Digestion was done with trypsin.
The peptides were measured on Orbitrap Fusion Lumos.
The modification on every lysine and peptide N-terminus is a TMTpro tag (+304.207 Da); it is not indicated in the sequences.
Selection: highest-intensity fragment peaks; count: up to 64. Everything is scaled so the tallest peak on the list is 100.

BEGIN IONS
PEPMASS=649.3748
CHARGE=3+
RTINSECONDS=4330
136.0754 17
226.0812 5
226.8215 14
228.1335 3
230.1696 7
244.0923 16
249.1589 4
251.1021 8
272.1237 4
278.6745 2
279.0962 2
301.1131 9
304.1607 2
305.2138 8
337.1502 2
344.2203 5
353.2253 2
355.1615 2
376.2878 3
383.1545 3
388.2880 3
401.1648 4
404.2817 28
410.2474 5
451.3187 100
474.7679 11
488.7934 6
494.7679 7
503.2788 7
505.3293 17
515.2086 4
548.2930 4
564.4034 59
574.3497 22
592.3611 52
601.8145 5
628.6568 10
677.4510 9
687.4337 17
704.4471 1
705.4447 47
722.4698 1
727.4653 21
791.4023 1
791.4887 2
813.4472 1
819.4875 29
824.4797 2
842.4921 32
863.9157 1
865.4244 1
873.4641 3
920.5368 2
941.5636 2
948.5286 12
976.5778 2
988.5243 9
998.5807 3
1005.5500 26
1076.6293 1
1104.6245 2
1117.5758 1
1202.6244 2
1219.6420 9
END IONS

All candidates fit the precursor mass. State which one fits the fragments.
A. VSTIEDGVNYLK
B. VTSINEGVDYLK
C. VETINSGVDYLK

Answer: B
Matched b and y ion counts: 7 for A, 15 for B and 11 for C.

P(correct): 0.99
Assignments:
ion	m/z
y1	451.3187
y2	564.4034
b3	592.3611
b4	705.4447
y4	842.4921
b5	819.4875
b1	404.2817
b7	1005.5500
b3-H2O	574.3497
y3	727.4653
immonium Y	136.0754
b2	505.3293
b4-H2O	687.4337
int(NE)	244.0923
b6	948.5286
a4	677.4510
b9	1219.6420
b7-NH3	988.5243
int(NEG)	301.1131
int(DY-CO)	251.1021
tag ion	305.2138
int(NE-H2O)	226.0812
int(EGVD)	401.1648
int(GVD)	272.1237
y6	998.5807
a1	376.2878
int(IN)	228.1335
b9-NH3	1202.6244
int(DY)	279.0962
y4-H2O	824.4797
y5	941.5636
b8	1104.6245
a5	791.4887
a6	920.5368
a8	1076.6293